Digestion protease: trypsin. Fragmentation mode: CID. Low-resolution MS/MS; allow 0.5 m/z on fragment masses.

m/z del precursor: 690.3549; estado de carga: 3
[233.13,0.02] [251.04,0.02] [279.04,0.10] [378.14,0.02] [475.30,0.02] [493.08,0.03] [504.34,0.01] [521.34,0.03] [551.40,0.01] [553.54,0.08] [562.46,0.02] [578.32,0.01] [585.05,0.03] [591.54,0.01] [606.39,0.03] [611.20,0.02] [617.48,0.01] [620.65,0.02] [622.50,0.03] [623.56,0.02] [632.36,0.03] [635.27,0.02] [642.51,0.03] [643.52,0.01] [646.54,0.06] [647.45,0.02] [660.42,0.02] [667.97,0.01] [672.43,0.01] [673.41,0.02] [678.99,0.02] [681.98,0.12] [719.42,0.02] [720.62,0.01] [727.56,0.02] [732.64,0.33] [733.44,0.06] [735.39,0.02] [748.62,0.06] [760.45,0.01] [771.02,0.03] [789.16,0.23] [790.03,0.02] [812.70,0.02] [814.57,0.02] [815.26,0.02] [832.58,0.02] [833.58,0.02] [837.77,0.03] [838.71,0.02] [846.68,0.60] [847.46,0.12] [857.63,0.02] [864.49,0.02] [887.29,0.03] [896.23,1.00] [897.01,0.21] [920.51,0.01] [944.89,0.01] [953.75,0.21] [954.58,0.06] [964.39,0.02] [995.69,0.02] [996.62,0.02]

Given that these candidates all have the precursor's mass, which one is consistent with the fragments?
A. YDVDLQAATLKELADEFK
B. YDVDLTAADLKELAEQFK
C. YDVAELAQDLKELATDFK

Candidate B.

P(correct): 99%
Peaks accounted for: 622.50 y5, 864.49 y7, 553.54 y9++, 646.54 y11++, 681.98 y12++, 732.64 y13++, 789.16 y14++, 846.68 y15++, 896.23 y16++, 953.75 y17++, 279.04 b2, 493.08 b4, 606.39 b5, 251.04 a2